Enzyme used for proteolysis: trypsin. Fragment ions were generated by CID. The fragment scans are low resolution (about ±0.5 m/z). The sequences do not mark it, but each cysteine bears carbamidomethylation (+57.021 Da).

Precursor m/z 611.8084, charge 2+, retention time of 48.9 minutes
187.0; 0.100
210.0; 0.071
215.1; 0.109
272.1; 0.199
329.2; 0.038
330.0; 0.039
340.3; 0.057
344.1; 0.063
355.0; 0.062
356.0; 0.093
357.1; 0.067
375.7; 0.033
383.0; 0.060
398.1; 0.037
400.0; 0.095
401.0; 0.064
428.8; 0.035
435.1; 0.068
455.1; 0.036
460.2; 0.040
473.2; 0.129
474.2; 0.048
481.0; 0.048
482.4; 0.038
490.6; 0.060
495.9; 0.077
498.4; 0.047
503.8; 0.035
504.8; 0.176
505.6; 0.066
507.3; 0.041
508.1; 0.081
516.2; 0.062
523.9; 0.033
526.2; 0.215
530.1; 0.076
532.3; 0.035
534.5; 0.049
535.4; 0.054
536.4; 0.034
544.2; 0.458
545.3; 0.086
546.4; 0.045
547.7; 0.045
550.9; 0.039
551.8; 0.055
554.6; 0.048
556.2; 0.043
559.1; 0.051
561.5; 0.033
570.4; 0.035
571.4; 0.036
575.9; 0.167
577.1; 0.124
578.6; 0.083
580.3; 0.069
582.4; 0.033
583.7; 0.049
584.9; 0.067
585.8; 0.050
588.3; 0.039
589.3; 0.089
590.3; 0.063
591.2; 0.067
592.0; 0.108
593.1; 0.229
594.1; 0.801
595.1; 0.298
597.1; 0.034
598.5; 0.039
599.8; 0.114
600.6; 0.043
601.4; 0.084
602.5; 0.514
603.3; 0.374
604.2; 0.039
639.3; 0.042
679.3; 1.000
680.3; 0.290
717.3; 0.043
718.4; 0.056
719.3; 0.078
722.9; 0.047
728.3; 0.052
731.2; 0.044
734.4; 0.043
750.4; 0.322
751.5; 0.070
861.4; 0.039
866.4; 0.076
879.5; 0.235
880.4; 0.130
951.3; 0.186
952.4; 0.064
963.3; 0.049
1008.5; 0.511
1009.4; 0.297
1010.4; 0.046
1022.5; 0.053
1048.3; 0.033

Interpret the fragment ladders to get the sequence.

The uncharged mass of the precursor at m/z 611.8084 (2+) is 1221.602 Da.

Stepping through the y ions from the C-terminus, beginning from water plus a proton (19.018):
y2 272.1: +253.1 = tentatively P + R, order unknown
y3 435.1: +163.0 = Y
y4 582.4: +147.3 = F
y5 679.3: +96.9 = P
y6 750.4: +71.1 = A
y7 879.5: +129.1 = E
y8 1008.5: +129.0 = E
Whole peptide (MH+) minus the last y ion: 214.1 = tentatively D + V, or L/I + T, order unknown

b ladder, read from the N-terminal end, beginning with a proton (1.007):
b2 215.1: +214.1 = tentatively D + V, or L/I + T, order unknown
b3 344.1: +129.0 = E
b4 473.2: +129.1 = E
b5 544.2: +71.0 = A
b(n) 951.3: +407.1 = a gap (residues unknown)
From the final b ion to the full peptide (MH+, water subtracted): 253.3 = tentatively P + R, order unknown

Putting the steps together: [214.1]EEAPFY[253.1]. This is not a full sequence.

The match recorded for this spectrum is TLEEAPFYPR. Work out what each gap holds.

TL weighs 214.132, for the gap of 214.1.
PR weighs 253.154, for the gap of 253.1.
Peptide mass: 1221.603 Da (calculated).

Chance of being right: 99%
Fragment matches:
  187.0 a_2
  215.1 b_2
  272.1 y_2
  344.1 b_3
  435.1 y_3
  473.2 b_4
  474.2 b_4 13C
  504.8 y_8++
  526.2 b_5-H2O
  544.2 b_5
  545.3 b_5 13C
  582.4 y_4
  602.5 precursor-H2O++
  679.3 y_5
  680.3 y_5 13C
  750.4 y_6
  751.5 y_6 13C
  861.4 y_7-H2O
  879.5 y_7
  880.4 y_7 13C
  951.3 b_8
  952.4 b_8 13C
  1008.5 y_8
  1009.4 y_8 13C